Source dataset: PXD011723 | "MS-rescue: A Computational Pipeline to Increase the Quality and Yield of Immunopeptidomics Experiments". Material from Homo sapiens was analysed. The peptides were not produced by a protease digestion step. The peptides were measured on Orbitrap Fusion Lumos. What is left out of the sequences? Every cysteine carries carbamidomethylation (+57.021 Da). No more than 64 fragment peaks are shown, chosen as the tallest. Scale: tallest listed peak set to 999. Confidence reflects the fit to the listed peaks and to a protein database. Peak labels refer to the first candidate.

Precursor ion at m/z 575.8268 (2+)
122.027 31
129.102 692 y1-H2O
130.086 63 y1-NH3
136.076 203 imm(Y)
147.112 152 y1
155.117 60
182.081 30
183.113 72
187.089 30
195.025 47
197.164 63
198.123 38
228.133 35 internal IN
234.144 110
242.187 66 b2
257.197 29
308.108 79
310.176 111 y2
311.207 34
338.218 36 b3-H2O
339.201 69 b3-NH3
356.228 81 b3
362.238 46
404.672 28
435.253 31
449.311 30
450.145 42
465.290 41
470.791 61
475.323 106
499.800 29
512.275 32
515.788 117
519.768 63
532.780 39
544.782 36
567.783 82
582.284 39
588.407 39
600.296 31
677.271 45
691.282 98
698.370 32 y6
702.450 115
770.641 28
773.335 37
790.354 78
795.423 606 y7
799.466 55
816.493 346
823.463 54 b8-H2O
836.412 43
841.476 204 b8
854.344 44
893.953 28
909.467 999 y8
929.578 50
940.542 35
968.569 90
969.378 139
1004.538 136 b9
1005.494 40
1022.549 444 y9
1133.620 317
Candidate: KINPTSSLYK
Estimated probability: 0.99
Alternative assignments: none found
PTMs: none
Error: -0.3 ppm
Intensity explained: 56%
Bonds covered: 6 of 9
Protein match: Centriole and centriolar satellite protein OFD1 (OFD1, O75665)
Location: 116-125
Stretches of unproven order: T5-L8